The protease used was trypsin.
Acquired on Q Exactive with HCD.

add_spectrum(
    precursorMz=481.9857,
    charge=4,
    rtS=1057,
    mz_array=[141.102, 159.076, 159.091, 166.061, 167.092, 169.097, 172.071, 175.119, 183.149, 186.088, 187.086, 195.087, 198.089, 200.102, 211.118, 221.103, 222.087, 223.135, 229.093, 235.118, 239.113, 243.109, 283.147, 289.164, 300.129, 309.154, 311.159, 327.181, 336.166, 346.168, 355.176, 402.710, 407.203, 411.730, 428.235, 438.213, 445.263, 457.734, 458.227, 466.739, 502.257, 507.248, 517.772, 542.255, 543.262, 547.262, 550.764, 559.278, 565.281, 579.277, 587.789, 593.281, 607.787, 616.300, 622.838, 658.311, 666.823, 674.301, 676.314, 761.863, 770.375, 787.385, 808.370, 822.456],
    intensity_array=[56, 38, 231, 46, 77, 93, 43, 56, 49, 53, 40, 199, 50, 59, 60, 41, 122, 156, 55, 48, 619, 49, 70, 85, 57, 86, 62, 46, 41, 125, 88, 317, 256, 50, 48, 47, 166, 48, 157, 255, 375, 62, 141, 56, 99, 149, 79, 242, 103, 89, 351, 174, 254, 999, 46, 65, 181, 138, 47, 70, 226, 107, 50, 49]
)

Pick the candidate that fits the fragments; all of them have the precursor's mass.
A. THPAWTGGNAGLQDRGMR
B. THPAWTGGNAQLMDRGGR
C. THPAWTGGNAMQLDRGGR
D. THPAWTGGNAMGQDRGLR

(B)
Matched b and y ions stand at 12 for A, 17 for B, 15 for C and 12 for D.

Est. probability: 99%
What each peak is: 141.102 internal PA-CO, 159.076 internal TG, 159.091 immonium W, 169.097 internal PA, 172.071 internal GN, 175.119 y1, 186.088 internal NA, 200.102 internal AQ, 211.118 a2, 221.103 b2-H2O, 223.135 y4²⁺, 229.093 internal GGN, 235.118 internal HP, 239.113 b2, 243.109 internal GNA, 289.164 y3, 300.129 internal GGNA, 336.166 b3, 346.168 y6²⁺, 355.176 internal PAW, 402.710 y7²⁺, 407.203 b4, 428.235 y4-NH3, 445.263 y4, 457.734 y8-H2O²⁺, 458.227 y8-NH3²⁺, 466.739 y8²⁺, 502.257 y9²⁺, 543.262 y5-NH3, 550.764 y10-NH3²⁺, 559.278 y10²⁺, 579.277 y11-NH3²⁺, 587.789 y11²⁺, 593.281 b5, 607.787 y12-NH3²⁺, 616.300 y12²⁺, 658.311 y13-NH3²⁺, 666.823 y13²⁺, 674.301 y6-NH3, 676.314 b6-H2O, 787.385 y7-NH3, 808.370 b8